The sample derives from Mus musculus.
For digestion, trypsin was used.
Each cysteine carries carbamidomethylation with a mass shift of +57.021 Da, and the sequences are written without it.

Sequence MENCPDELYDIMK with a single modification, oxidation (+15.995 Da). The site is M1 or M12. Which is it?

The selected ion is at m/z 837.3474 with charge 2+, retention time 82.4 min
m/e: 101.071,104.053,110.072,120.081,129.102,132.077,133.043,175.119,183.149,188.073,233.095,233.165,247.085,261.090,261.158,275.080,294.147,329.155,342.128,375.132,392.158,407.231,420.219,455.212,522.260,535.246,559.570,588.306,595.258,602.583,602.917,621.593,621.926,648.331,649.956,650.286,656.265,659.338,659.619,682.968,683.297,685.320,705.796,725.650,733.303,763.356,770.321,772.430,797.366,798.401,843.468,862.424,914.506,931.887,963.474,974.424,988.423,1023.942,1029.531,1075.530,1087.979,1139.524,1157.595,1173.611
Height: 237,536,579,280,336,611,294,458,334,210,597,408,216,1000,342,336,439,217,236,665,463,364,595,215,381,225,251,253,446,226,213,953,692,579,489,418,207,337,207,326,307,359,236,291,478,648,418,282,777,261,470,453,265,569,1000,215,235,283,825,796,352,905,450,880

The modification sits at M12, so the peptide is MENCPDELYDIM(+15.99)K. ion(s): b2 at 261.090, b3 at 375.132 and y9 at 1139.524 | fits: M12 | does not fit: M1.

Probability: 99%
Fragment matches: y2 = 294.147 | y3 = 407.231 | y4 = 522.260 | y5 = 685.320 | y6 = 798.401 | y9 = 1139.524 | y10 2+ = 650.286 | b2 = 261.090 | b3 = 375.132 | y1-H2O = 129.102 | y9-CH4SO = 1075.530 | a2 = 233.095 | PDE internal = 342.128 | PDEL internal = 455.212 | PDELYD internal = 733.303 | immonium M = 104.053 | immonium C(cam) = 133.043
Likely also present: RGDEHHYQCQVEHEGLAQPLTVDLDSSAR [z=4] - y1 = 175.119 | b3 = 329.155 | y4 = 420.219 | y5 = 535.246 | b5 = 595.258 | y6 = 648.331 | y7 = 763.356 | y8 = 862.424 | y9 = 963.474 | y11 = 1173.611